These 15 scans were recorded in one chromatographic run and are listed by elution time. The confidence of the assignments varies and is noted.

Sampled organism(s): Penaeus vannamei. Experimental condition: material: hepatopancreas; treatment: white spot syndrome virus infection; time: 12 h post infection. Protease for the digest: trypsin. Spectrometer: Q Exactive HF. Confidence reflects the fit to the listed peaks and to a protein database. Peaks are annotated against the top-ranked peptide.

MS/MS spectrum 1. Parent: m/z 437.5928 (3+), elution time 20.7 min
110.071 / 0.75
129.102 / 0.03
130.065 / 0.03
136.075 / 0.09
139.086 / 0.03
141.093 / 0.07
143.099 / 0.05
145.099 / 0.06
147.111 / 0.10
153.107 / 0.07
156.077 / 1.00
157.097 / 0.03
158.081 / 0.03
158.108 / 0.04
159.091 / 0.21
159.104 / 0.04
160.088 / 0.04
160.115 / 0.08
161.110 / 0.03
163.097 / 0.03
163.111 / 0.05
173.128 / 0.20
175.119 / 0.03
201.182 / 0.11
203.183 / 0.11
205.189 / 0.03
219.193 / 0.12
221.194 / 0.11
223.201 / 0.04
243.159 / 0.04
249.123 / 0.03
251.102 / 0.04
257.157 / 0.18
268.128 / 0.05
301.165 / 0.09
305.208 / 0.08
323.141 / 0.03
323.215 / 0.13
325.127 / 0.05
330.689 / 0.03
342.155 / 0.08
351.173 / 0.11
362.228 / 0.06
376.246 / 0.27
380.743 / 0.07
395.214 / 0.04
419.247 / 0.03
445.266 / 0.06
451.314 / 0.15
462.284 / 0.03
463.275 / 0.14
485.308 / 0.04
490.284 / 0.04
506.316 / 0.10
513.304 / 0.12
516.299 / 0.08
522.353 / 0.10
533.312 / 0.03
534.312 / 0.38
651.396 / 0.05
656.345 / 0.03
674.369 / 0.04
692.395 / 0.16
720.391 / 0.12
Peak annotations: no assignments
Peptide: none found

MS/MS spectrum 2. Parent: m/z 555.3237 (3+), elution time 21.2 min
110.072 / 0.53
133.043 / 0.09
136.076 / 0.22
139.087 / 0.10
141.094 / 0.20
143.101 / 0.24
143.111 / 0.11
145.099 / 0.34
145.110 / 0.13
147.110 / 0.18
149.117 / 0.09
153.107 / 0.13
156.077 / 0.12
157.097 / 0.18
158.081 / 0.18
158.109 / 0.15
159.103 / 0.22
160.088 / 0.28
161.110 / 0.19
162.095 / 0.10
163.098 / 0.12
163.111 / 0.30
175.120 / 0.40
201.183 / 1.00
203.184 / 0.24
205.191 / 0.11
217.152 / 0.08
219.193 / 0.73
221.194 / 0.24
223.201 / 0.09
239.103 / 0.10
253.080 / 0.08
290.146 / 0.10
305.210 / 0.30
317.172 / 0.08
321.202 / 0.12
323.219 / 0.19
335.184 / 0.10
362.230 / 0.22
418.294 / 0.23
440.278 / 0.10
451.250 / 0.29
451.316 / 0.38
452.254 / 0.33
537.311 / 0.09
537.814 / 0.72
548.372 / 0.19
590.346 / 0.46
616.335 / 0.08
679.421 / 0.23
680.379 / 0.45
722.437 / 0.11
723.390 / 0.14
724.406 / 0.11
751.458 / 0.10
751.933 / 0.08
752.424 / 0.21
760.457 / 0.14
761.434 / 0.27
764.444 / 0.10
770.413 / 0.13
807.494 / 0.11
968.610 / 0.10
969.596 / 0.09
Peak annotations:
- y1, 451.316
- y4, 764.444
- y7++, 537.814
- b1, 362.230
- b3, 590.346
- tag ion, 305.210
Peptide: [iTRAQ8plex]-GLDGPRPSEK[iTRAQ8plex] [50%]

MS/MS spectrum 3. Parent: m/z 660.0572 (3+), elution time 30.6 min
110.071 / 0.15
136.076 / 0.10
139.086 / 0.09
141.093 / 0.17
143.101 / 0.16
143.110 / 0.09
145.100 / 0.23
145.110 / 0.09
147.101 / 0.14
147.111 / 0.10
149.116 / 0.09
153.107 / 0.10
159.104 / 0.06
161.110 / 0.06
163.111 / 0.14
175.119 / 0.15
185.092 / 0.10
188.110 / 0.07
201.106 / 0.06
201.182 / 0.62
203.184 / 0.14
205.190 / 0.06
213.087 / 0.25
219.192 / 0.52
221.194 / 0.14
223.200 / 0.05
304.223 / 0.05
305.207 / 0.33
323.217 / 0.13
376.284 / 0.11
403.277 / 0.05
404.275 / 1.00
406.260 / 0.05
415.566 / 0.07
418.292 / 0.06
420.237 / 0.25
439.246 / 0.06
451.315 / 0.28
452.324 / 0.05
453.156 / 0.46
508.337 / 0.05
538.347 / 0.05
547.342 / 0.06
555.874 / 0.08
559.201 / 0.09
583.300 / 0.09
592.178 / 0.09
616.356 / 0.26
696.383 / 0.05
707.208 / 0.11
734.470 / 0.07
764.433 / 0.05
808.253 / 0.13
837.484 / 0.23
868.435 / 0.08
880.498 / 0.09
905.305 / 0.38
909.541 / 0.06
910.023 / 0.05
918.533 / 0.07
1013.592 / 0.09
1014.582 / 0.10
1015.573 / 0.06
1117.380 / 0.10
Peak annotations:
- y1, 451.315
- y4++, 555.874
- b1, 420.237
- b2, 583.300
- b3, 696.383
- b5, 868.435
- b8++, 764.433
- imm(Y), 136.076
Peptide: [iTRAQ8plex]-DYLGDNLK[iTRAQ8plex]K[iTRAQ8plex] [55%]

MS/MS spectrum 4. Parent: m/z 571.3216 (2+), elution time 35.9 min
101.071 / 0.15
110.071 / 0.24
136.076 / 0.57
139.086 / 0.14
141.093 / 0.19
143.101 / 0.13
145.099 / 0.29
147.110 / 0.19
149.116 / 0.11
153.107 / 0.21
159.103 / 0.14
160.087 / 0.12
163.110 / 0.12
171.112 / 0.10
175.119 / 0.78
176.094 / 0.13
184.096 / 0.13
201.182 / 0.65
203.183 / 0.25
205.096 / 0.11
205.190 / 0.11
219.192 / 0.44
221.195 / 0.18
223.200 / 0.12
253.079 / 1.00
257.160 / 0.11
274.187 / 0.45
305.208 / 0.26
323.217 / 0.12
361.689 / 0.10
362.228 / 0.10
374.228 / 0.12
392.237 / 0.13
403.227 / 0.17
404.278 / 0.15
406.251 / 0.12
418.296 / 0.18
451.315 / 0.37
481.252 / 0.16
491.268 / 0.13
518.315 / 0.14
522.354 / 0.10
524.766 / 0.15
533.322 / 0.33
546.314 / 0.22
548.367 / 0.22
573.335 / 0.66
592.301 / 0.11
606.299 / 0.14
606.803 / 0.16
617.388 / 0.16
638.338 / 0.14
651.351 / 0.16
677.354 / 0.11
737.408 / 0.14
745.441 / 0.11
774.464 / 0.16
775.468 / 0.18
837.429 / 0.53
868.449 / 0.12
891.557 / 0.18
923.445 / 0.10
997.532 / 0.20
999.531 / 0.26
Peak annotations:
- y1, 175.119
- y2, 274.187
- y5, 651.351
- b1, 362.228
- b2, 491.268
- b3, 638.338
- b4, 737.408
- b5, 868.449
- y2-NH3, 257.160
- tag ion, 305.208
Peptide: [iTRAQ8plex]-GEFVMVR [80%]

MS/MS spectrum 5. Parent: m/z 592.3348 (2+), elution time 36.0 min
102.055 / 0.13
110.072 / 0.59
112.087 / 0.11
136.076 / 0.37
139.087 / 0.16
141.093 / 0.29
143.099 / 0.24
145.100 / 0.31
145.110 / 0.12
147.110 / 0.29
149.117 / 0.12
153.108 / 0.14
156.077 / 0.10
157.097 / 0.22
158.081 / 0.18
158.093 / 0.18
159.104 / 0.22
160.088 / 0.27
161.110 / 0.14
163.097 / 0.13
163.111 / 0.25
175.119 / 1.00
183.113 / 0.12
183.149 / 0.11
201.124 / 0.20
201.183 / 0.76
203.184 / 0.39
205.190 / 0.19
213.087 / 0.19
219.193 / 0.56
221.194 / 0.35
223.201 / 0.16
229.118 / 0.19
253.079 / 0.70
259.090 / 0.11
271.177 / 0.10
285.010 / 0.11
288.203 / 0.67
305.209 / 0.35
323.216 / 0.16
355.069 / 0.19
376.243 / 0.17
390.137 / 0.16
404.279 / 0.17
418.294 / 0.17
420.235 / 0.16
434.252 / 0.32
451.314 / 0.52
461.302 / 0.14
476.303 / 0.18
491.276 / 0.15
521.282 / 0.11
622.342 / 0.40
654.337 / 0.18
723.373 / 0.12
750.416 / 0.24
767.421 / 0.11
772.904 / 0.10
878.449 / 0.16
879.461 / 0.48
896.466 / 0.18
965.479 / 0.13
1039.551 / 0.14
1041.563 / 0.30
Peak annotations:
- y1, 175.119
- y2, 288.203
- y6, 750.416
- b1, 434.252
- b2, 491.276
- b3, 654.337
- b4, 767.421
- b5, 896.466
- y1-NH3, 158.093
- y2-NH3, 271.177
- b5-H2O, 878.449
- imm(E), 102.055
- imm(R-NH3), 112.087
- imm(Y), 136.076
Peptide: [iTRAQ8plex]-EGYLELR [80%]

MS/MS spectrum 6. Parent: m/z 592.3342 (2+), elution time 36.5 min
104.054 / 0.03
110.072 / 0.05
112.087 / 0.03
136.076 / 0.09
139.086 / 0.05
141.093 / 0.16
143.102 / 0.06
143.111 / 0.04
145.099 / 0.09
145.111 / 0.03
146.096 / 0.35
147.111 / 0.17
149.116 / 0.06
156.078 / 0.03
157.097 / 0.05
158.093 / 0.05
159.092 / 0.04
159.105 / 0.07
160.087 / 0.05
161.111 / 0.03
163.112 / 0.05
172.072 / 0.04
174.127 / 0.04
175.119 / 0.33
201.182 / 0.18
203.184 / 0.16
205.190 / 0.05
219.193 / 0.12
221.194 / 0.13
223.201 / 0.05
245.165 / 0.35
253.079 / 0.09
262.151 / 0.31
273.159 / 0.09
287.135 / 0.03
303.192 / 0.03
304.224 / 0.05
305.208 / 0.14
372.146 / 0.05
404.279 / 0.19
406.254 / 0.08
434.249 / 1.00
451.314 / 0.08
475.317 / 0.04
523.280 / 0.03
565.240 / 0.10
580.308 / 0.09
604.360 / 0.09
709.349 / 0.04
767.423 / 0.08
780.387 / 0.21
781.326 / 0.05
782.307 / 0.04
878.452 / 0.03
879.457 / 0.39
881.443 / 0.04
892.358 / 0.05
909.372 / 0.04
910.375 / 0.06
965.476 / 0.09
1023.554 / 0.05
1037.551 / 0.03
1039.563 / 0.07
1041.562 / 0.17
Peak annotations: no assignments
Peptide: unassigned

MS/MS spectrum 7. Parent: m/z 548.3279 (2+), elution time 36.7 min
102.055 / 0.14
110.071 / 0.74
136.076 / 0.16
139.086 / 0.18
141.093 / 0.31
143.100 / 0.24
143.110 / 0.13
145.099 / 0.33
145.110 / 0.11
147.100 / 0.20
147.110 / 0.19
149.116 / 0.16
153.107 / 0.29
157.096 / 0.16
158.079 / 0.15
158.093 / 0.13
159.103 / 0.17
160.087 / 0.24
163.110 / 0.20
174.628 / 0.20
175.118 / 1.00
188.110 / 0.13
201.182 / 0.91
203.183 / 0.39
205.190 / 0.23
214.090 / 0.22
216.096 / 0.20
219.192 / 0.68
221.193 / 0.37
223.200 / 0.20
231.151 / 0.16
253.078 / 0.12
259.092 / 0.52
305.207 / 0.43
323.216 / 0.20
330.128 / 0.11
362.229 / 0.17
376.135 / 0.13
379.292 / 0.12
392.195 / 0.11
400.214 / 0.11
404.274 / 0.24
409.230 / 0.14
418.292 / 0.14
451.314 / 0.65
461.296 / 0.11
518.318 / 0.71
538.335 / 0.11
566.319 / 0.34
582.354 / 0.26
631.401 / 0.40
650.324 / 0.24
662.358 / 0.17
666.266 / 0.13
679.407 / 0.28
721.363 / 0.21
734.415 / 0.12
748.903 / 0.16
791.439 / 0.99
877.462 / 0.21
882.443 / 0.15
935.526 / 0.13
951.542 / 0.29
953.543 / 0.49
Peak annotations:
- y1, 175.118
- y6, 734.415
- b1, 362.229
- b3, 566.319
- b4, 679.407
- y1-NH3, 158.093
- y3-NH3, 400.214
- a3, 538.335
- imm(E), 102.055
Peptide: [iTRAQ8plex]-GGFILER [50%]

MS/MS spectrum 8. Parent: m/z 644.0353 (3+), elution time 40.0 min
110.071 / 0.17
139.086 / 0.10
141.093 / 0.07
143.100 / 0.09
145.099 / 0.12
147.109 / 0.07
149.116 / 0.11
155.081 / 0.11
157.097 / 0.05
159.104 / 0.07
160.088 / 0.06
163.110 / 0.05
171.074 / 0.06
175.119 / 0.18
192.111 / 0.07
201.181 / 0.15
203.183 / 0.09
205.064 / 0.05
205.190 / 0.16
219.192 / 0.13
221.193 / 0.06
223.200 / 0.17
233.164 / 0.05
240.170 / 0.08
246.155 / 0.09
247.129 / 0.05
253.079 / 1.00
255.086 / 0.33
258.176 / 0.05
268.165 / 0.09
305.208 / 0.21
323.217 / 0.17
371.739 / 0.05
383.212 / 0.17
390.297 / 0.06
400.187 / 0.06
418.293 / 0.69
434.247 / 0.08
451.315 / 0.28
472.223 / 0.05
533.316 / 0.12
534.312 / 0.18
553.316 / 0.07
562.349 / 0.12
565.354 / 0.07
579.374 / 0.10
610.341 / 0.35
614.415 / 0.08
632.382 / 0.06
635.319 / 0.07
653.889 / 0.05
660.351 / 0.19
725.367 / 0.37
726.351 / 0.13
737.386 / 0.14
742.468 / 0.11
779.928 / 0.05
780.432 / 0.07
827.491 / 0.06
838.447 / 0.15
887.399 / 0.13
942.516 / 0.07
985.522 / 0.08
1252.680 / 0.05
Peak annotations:
- y1, 451.315
- y2, 579.374
- y4, 827.491
- y5, 942.516
- b1, 418.293
- b3, 614.415
- b5, 742.468
- y2-NH3, 562.349
- y9-CH4SO, 1252.680
- a1, 390.297
Peptide: [iTRAQ8plex]-IPVAGM[Oxidation]VDTFQK[iTRAQ8plex] [95%]

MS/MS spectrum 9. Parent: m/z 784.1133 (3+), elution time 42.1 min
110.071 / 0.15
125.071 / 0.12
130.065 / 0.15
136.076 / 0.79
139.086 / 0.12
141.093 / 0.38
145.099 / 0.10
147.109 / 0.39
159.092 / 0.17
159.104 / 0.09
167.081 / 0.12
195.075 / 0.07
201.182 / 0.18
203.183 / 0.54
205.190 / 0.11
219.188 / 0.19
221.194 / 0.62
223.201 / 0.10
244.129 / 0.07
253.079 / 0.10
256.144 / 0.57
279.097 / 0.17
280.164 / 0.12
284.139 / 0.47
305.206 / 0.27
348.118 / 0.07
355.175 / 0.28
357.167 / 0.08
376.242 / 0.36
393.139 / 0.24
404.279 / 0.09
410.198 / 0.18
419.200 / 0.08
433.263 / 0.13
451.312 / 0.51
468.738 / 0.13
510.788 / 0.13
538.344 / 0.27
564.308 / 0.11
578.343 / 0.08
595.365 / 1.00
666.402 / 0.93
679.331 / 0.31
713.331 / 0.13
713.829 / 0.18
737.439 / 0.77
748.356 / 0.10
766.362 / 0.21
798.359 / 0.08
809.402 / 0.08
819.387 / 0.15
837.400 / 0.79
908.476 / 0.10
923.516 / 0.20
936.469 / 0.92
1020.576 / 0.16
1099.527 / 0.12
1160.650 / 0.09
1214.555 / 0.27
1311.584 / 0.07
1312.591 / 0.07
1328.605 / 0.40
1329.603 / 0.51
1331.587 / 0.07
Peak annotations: no assignments
Peptide: unknown

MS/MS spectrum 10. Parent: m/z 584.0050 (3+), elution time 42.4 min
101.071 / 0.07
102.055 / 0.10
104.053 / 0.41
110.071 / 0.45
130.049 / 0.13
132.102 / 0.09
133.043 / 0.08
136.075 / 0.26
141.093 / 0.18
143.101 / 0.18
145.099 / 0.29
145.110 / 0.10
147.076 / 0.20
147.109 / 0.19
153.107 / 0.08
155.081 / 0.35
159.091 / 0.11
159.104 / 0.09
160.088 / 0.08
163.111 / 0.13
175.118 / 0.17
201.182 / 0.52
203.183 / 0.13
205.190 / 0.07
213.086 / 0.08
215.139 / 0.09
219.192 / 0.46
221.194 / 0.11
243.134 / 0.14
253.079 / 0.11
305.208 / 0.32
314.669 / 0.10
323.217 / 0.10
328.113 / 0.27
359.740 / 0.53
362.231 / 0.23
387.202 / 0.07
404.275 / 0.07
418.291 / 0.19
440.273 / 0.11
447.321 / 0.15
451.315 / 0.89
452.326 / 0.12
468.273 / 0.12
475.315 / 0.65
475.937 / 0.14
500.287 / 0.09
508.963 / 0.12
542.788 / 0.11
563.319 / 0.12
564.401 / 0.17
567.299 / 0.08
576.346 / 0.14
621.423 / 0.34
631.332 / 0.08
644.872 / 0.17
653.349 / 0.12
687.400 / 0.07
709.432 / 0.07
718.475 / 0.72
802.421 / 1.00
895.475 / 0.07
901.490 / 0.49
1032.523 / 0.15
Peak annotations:
- y1, 451.315
- y2, 564.401
- y3, 621.423
- y4, 718.475
- y4++, 359.740
- b1, 362.231
- b2, 475.315
- b4, 687.400
- b5, 802.421
- b6, 901.490
- b7, 1032.523
- a2, 447.321
- internal-PG, 155.081
- internal-PD, 213.086
- internal-PDD, 328.113
- imm(M), 104.053
Peptide: [iTRAQ8plex]-GLPDDVMPGIK[iTRAQ8plex] [99%]

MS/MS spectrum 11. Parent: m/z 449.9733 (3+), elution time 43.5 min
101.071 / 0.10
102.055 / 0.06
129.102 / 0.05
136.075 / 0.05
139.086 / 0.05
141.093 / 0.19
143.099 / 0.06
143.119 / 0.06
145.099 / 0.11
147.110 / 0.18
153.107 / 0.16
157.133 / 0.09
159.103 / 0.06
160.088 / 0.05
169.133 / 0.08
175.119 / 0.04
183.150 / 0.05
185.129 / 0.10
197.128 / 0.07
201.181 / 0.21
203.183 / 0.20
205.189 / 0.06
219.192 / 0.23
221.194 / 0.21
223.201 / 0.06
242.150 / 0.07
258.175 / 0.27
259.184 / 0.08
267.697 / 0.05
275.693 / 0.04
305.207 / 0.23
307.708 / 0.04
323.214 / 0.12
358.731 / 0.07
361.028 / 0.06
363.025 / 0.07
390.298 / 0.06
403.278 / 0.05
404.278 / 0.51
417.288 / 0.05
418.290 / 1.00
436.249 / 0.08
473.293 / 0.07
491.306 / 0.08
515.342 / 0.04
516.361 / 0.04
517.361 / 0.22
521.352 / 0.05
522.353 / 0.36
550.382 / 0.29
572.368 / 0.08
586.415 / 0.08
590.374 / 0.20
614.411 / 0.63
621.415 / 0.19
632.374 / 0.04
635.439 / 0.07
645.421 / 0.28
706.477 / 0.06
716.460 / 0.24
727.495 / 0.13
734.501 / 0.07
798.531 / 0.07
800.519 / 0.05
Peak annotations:
- y2, 550.382
- y2++, 275.693
- y3, 621.415
- y4, 734.501
- y5++, 417.288
- b1, 418.290
- b2, 515.342
- b3, 614.411
- b4, 727.495
- b5, 798.531
- a1, 390.298
- a3, 586.415
- tag ion, 305.207
Peptide: [iTRAQ8plex]-LPVLAVK[iTRAQ8plex] [55%]

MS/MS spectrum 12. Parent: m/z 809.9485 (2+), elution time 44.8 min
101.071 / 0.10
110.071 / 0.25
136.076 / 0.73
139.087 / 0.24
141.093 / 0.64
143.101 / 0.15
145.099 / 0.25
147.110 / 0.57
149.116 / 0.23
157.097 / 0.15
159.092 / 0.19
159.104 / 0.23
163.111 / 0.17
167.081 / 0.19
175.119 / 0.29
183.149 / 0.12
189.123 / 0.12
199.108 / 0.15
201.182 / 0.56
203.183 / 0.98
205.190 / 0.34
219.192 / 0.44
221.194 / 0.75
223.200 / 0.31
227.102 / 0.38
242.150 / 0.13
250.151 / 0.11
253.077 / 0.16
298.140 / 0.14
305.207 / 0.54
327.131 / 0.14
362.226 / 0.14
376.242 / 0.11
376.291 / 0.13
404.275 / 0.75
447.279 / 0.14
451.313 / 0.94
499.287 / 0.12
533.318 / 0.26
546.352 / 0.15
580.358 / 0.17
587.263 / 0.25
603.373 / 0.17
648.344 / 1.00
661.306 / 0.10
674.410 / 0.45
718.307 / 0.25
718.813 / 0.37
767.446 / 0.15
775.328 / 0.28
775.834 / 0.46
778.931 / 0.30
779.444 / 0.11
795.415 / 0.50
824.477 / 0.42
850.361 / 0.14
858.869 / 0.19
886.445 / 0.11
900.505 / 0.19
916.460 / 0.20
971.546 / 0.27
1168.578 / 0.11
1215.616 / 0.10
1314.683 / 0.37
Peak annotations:
- y1, 451.313
- y2, 580.358
- y4, 824.477
- y5, 971.546
- y7, 1215.616
- b1, 404.275
- b2, 533.318
- b3, 648.344
- b4, 795.415
- b7, 1168.578
Peptide: [iTRAQ8plex]-VEDFPFEK[iTRAQ8plex] [75%]

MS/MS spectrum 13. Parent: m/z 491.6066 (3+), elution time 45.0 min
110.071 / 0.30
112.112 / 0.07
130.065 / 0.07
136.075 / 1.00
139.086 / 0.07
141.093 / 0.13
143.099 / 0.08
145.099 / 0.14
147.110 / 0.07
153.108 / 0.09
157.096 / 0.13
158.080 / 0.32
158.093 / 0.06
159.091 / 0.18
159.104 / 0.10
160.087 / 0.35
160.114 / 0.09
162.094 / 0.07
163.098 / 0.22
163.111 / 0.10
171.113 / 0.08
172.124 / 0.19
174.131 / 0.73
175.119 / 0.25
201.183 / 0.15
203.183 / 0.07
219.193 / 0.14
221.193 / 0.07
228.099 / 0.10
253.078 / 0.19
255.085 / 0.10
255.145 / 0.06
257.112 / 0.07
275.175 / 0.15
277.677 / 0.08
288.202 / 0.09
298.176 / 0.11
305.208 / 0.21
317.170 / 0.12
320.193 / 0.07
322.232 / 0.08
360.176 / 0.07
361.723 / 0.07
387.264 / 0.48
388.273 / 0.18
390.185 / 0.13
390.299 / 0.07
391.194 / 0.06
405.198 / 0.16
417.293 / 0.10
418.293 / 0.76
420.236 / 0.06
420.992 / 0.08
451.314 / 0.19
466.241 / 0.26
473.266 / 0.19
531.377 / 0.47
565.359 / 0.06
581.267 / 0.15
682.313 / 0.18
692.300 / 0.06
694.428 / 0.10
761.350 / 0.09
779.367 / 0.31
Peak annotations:
- y1, 175.119
- y4, 466.241
- y5, 581.267
- y6, 682.313
- y7, 779.367
- y7++, 390.185
- b1, 418.293
- b2, 531.377
- y1-NH3, 158.093
- y7-H2O, 761.350
- a1, 390.299
- imm(Y), 136.075
Peptide: [iTRAQ8plex]-LLYPTDSFGR [95%]

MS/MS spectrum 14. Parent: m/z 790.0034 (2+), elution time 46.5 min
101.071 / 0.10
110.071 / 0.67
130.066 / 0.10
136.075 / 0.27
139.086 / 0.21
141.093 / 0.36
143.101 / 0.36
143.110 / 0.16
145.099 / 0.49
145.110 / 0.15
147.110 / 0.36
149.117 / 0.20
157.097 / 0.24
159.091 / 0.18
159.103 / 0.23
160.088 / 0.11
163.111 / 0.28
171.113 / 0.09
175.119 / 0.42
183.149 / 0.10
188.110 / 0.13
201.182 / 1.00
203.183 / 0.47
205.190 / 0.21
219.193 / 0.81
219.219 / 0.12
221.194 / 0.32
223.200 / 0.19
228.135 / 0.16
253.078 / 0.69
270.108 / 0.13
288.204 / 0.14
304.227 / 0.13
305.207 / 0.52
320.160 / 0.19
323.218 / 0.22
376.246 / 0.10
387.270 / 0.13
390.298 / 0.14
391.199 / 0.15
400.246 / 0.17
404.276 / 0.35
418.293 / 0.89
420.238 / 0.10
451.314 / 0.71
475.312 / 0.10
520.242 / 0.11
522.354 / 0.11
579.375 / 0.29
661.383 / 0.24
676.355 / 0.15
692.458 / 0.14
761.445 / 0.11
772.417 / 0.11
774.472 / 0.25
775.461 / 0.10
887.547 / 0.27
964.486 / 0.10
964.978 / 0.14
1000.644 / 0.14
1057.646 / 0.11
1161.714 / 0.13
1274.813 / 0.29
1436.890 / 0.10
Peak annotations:
- y1, 451.314
- y2, 579.375
- y3, 692.458
- y7, 1161.714
- b1, 418.293
- b4, 774.472
- b5, 887.547
- b6, 1000.644
- a1, 390.298
- imm(Q), 101.071
Peptide: [iTRAQ8plex]-INIELLQK[iTRAQ8plex] [60%]

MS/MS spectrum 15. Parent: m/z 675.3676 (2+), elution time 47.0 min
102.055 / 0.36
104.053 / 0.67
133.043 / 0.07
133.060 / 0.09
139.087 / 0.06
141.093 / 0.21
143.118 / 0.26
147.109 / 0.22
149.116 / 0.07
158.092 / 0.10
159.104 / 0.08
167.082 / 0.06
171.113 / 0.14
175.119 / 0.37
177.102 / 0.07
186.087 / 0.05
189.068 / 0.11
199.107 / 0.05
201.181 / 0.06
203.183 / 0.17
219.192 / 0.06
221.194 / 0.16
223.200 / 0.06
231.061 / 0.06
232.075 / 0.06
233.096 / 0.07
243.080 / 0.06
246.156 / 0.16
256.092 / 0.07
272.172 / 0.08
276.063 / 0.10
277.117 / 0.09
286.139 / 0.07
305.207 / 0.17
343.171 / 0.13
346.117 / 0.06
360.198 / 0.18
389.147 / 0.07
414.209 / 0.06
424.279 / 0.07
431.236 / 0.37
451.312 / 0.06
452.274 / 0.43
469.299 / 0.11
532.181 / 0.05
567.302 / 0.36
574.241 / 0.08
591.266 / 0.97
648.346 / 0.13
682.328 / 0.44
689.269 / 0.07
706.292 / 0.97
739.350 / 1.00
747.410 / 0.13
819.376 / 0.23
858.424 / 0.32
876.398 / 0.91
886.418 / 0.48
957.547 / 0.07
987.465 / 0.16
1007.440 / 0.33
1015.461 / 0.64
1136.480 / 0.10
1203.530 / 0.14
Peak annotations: no assignments
Peptide: unassigned